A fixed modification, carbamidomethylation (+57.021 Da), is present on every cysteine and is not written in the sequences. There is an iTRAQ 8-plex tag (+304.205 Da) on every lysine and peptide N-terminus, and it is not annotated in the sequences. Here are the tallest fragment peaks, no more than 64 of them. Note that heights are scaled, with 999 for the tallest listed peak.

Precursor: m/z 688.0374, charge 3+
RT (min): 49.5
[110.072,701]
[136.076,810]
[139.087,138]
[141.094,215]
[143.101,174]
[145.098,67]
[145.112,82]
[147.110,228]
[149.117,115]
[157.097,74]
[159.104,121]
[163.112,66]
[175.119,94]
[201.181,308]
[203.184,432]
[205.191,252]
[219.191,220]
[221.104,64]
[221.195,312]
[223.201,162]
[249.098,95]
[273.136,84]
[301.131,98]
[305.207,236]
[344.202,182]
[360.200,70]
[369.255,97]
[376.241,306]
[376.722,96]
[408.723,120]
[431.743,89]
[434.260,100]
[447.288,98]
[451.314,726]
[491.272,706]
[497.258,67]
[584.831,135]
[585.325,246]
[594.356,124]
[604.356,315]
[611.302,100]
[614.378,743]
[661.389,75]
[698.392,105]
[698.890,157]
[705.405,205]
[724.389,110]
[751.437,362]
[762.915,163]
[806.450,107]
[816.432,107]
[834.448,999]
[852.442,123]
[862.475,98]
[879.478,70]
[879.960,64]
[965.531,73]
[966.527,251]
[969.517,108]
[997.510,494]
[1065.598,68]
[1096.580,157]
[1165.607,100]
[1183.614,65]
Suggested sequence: ADLTEYVSQHYK
Confidence: almost certain
PTMs: only the fixed ones
Chemical formula: C79[13C]14H144N22[15N]2O28
Theoretical neutral mass: 2061.0992 Da
Error: -4.3 ppm
Protein match: Cytochrome b-c1 complex subunit 1, mitochondrial (UQCRC1, A0A4X1T0P2)
Observed mass: 2061.090 Da
Stretches of unproven order: A1-D2
Interpreted peaks: 834.448 = b5 | 136.076 = imm(Y) | 614.378 = y2 | 451.314 = y1 | 491.272 = b2 | 110.072 = imm(H) | 997.510 = b6 | 751.437 = y3 | 604.356 = b3 | 966.527 = y5 | 705.405 = b4 | 1096.580 = b7 | 969.517 = a6 | 816.432 = b5-H2O | 806.450 = a5 | 1165.607 = b8-H2O | 301.131 = int HY | 862.475 = y4-NH3 | 431.743 = y4-NH3++ | 273.136 = int HY-CO | 1065.598 = y6 | 1183.614 = b8

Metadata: The sample comes from Sus scrofa domesticus. Enzymatic digestion was performed using trypsin. Instrument = Orbitrap Fusion; fragmentation = HCD.